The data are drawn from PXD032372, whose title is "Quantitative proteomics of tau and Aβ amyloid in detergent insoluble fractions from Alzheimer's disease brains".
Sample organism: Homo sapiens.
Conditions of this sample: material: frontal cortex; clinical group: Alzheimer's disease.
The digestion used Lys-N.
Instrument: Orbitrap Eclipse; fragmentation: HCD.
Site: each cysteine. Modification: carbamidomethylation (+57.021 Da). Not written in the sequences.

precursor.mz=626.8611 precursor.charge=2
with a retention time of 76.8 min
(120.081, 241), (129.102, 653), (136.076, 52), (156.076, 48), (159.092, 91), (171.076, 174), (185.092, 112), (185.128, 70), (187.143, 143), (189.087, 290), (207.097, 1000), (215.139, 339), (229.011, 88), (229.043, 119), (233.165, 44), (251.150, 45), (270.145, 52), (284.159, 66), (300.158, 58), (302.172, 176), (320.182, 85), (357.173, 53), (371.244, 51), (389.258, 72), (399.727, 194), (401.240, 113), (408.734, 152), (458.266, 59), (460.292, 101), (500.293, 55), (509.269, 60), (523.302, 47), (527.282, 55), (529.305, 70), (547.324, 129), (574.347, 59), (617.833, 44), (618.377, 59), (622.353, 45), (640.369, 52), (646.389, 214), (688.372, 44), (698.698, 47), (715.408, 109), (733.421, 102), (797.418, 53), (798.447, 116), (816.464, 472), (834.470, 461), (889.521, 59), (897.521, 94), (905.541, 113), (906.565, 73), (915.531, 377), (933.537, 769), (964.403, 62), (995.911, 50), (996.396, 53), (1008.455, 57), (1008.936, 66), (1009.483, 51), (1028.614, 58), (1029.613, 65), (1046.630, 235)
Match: KFLASVSTVLTS
Assignment confidence: confident, 99%
Also possible: none found
Modifications: none
Molecular formula: C57H97N13O18
Calculated mass: 1251.7075 Da
Explained intensity: 66%
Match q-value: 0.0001
From protein: Hemoglobin subunit alpha (HBA1, P69905)
Species: Homo sapiens
Precursor neutral mass: 1251.708 Da
Residues whose order the peaks leave open: K1-L3
Interpreted peaks: 207.10 (y2), 320.18 (y3), 389.26 (b3), 460.29 (b4), 547.32 (b5), 646.39 (b6), 733.42 (b7), 834.47 (b8), 933.54 (b9), 1046.63 (b10), 574.35 (b11^2+), 189.09 (y2-H2O), 302.17 (y3-H2O), 401.24 (y4-H2O), 371.24 (b3-H2O), 529.31 (b5-H2O), 715.41 (b7-H2O), 816.46 (b8-H2O), 408.73 (b8-H2O^2+), 915.53 (b9-H2O), 458.27 (b9-H2O^2+), 1028.61 (b10-H2O), 1029.61 (b10-NH3), 905.54 (a9), 185.13 (internal LA), 187.14 (internal LT-CO), 215.14 (internal LT), 120.08 (imm(F))